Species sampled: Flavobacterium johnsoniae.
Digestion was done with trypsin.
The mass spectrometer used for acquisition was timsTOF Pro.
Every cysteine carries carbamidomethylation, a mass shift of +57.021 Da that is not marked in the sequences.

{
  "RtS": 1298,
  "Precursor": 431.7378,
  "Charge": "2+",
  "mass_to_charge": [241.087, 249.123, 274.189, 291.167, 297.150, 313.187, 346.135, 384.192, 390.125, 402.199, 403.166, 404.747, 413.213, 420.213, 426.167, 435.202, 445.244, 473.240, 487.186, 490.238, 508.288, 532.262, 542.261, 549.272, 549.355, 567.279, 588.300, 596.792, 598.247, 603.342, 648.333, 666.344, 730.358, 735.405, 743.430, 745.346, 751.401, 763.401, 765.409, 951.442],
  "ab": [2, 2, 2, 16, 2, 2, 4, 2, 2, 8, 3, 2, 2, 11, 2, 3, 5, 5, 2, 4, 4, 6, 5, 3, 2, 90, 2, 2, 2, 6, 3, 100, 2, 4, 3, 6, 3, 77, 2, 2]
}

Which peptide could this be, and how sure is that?
VPVFESGK (very strong)

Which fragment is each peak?
* 291.167 = y3
* 402.199 = y4-H2O
* 420.213 = y4
* 473.240 = PVFE internal
* 549.272 = y5-H2O
* 567.279 = y5
* 648.333 = y6-H2O
* 666.344 = y6
* 763.401 = y7

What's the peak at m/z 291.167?
What appears at m/z 291.167 is y3, namely the last 3 residues (SGK), charge 1+.

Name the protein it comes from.
Outer membrane cobalamin receptor protein (SAMN05444388_10111, A0A1M5FM86), residues 176 to 183.

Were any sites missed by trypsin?
It has none.